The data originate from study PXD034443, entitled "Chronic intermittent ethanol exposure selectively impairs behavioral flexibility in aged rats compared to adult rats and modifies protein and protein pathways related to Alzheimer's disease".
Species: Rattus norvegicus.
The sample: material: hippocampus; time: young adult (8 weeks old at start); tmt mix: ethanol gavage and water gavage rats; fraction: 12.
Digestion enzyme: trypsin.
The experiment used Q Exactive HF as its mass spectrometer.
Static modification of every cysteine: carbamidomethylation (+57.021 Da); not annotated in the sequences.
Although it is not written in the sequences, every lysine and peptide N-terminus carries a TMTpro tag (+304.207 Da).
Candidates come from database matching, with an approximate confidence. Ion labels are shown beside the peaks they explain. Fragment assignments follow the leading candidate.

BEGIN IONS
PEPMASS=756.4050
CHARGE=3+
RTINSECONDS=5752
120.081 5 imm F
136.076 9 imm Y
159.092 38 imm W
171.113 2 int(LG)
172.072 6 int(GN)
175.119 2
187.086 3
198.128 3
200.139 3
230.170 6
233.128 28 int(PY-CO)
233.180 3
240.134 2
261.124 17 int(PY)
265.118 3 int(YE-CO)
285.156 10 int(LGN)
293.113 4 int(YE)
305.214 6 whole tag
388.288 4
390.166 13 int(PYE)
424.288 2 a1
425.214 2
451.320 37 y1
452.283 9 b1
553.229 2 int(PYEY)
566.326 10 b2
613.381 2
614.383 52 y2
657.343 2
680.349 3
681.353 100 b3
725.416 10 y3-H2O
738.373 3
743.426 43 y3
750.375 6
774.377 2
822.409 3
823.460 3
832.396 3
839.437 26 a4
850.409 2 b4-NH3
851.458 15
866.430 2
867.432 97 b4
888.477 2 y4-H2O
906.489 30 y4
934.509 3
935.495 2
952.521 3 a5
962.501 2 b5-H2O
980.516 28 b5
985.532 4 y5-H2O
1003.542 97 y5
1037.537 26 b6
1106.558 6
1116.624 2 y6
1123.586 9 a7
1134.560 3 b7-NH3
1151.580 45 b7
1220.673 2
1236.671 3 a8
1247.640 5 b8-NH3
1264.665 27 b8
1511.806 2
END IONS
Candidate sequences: {"FNDWLGNLPYEYK": "99%"}
Elemental formula: C96[13C]14H157N19[15N]4O28
Theoretical neutral mass: 2266.1920 Da
Error: +0.5 ppm
Matched intensity: 90%
Cleavages seen: 12 of 12
From protein: Metallophosphoesterase MPPED2 (Mpped2, B1WBP0)
Order not fixed by the main ion series: none